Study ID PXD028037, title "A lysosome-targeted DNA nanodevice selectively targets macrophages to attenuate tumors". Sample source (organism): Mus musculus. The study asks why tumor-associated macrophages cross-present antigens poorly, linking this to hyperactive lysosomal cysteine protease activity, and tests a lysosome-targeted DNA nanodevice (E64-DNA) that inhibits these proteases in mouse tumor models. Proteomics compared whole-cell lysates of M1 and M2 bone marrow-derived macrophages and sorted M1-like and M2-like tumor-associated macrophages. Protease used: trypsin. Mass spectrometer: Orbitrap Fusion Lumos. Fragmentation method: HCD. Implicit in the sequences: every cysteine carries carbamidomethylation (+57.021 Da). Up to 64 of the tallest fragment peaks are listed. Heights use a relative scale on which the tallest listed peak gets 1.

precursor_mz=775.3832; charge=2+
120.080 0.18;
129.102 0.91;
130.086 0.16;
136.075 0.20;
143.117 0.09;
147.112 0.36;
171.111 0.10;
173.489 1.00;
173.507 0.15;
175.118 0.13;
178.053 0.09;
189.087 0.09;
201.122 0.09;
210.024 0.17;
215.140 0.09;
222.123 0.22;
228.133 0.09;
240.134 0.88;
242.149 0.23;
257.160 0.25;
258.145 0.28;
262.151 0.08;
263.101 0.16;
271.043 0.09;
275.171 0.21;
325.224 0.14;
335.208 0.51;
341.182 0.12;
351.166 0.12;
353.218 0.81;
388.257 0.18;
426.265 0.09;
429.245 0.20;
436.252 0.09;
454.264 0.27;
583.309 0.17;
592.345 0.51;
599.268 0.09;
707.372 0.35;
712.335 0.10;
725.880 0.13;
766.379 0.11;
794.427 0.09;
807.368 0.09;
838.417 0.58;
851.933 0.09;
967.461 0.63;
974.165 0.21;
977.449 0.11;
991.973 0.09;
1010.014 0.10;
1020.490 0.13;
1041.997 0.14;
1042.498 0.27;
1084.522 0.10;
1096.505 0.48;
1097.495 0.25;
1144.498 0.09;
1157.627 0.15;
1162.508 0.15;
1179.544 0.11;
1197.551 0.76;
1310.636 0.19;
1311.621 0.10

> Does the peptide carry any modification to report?
Yes. Reportable: cyclisation to pyroglutamate on the N-terminus.

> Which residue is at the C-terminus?
Lysine, i.e. K.

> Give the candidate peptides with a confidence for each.
(pyro)-QKITEEMDGFLQK
Confidence: 0.99

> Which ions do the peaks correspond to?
{"147.112": "y1", "275.171": "y2", "388.257": "y3", "592.345": "y5", "707.372": "y6", "838.417": "y7", "967.461": "y8", "1096.505": "y9", "1197.551": "y10", "599.268": "y10++", "1310.636": "y11", "240.134": "b2", "353.218": "b3", "454.264": "b4", "583.309": "b5", "1162.508": "b10", "129.102": "y1-H2O", "130.086": "y1-NH3", "257.160": "y2-H2O", "258.145": "y2-NH3", "1179.544": "y10-H2O", "222.123": "b2-H2O", "335.208": "b3-H2O", "436.252": "b4-H2O", "1144.498": "b10-H2O", "325.224": "a3", "766.379": "precursor-H2O++", "215.140": "int IT", "242.149": "int LQ", "120.080": "imm. F"}

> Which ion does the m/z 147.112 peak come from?
The m/z 147.112 peak is y1, meaning the last residue (K), charge 1+.

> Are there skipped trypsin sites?
1 missed, following K2.

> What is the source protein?
Phosphomannomutase 2 (Pmm2, Q9Z2M7), residues 18 to 30.